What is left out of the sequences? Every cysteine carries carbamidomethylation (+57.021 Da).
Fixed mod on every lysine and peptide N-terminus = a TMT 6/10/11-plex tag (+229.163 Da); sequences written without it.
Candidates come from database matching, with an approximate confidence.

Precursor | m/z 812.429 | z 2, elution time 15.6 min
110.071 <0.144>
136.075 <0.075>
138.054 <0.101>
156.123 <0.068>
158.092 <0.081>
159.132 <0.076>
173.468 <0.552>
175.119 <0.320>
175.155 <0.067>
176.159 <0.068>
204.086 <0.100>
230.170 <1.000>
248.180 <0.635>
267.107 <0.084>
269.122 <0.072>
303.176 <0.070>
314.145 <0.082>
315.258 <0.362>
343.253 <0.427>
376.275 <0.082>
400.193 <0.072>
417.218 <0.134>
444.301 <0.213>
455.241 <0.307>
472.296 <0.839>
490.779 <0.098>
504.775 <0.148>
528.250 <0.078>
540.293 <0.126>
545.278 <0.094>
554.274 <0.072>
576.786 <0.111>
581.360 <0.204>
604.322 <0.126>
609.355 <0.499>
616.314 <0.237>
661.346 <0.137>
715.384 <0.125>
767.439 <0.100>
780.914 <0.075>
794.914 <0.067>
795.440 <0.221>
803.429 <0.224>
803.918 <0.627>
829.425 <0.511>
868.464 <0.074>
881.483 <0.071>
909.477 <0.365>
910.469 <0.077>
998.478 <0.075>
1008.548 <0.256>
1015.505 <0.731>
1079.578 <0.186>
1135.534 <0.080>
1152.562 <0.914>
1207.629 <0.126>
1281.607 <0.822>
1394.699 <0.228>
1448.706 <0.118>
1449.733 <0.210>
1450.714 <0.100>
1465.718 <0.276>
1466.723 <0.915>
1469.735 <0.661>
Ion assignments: 175.119 is y1 +R, 303.176 is y3 +AG, 417.218 is y4 +N, 545.278 is y5 +Q, 616.314 is y6 +A, 715.384 is y7 +V, 829.425 is y8 +N, 1015.505 is y9 +W, 1152.562 is y10 +H, 576.786 is y10++, 1281.607 is y11 +E, 343.253 is b1 +I, 472.296 is b2 +E, 609.355 is b3 +H, 795.440 is b4 +W, 909.477 is b5 +N, 1008.548 is b6 +V, 504.775 is b6++, 1079.578 is b7 +A, 540.293 is b7++, 1207.629 is b8 +Q, 604.322 is b8++, 661.346 is b9++ +N, 1449.733 is b11 +AG, 158.092 is y1-NH3, 400.193 is y4-NH3, 528.250 is y5-NH3, 998.478 is y9-NH3, 1135.534 is y10-NH3, 315.258 is a1, 444.301 is a2, 581.360 is a3, 767.439 is a4, 881.483 is a5, 803.429 is parent-H2O++, 803.918 is parent-NH3++, 267.107 is EH internal, 314.145 is AQN internal, 110.071 is imm. H, 230.170 is tag ion
Assignment: IEHWNVAQNAGR
Confidence: 99%
Molecular formula: C68[13C]4H111N22[15N]O20
Residues the ladder does not order: A10-G11

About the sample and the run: The sample was sourced from Thermochaetoides thermophila. Enzyme used for proteolysis: trypsin. Spectra were acquired by HCD fragmentation; the instrument was Q Exactive Plus.